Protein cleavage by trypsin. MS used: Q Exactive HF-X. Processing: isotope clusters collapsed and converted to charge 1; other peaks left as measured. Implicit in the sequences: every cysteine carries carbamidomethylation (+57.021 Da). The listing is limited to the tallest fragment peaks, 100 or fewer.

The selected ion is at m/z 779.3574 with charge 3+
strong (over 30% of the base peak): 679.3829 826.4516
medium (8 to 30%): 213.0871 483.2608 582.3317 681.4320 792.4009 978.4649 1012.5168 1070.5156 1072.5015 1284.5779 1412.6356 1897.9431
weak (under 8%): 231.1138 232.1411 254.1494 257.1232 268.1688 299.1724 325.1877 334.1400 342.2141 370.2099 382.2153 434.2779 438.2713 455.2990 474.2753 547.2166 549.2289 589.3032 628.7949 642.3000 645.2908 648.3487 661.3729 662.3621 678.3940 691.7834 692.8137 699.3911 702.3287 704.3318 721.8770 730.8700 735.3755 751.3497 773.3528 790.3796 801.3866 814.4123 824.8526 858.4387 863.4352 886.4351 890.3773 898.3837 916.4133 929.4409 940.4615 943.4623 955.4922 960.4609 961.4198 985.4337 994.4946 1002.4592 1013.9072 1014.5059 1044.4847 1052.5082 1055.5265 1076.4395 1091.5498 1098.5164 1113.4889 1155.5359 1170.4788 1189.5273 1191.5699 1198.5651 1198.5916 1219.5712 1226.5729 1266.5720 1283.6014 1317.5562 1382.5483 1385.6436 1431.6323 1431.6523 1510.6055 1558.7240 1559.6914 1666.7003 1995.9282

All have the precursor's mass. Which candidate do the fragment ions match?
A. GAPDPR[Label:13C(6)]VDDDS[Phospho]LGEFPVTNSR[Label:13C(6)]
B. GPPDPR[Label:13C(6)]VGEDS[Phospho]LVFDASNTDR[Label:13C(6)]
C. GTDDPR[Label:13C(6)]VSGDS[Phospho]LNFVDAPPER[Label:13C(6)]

Best fit: A

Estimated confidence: confident
Explained peaks:
mz,ion
268.17,y2
382.22,y3
483.26,y4
582.33,y5
679.38,y6
826.45,y7
955.49,y8
1012.52,y9
1995.93,y17
699.39,b7
814.41,b8
929.44,b9
1044.48,b10
1510.61,b14
661.37,y6-H2O
662.36,y6-NH3
994.49,y9-H2O
1897.94,y17-H3PO4
1055.53,y19-H3PO4++
1113.49,b11-H3PO4
1226.57,b12-H3PO4
1283.60,b13-H3PO4
642.30,b13-H3PO4++
1412.64,b14-H3PO4
1559.69,b15-H3PO4
773.35,parent-H2O+++
213.09,internal-PD
334.14,internal-GEF
474.28,internal-DPR[Label:13C(6)]V
589.30,internal-PR[Label:13C(6)]VDD
704.33,internal-PR[Label:13C(6)]VDDD